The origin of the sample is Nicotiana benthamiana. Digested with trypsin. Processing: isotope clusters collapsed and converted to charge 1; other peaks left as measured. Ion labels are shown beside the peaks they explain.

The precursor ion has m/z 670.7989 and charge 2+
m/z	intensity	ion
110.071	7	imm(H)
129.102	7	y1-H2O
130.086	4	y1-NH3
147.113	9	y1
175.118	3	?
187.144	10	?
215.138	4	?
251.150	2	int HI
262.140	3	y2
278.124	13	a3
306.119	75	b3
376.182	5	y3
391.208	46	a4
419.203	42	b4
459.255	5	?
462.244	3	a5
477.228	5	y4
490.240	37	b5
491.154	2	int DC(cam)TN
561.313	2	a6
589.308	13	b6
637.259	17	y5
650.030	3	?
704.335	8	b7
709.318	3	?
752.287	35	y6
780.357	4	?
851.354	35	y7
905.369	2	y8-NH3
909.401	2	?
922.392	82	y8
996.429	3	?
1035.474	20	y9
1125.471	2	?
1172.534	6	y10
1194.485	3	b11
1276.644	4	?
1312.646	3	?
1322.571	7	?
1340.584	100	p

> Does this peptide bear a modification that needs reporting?
Yes, cyclisation to pyroglutamate on the N-terminus and carbamidomethylation on C8.

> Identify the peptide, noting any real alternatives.
(pyro)-QGHIAVDC(cam)TNDK (99%)

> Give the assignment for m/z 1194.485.
What appears at m/z 1194.485 is b11, namely the first 11 residues (QGHIAVDCTND), charge 1+.

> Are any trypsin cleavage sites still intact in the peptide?
Missed sites: 0.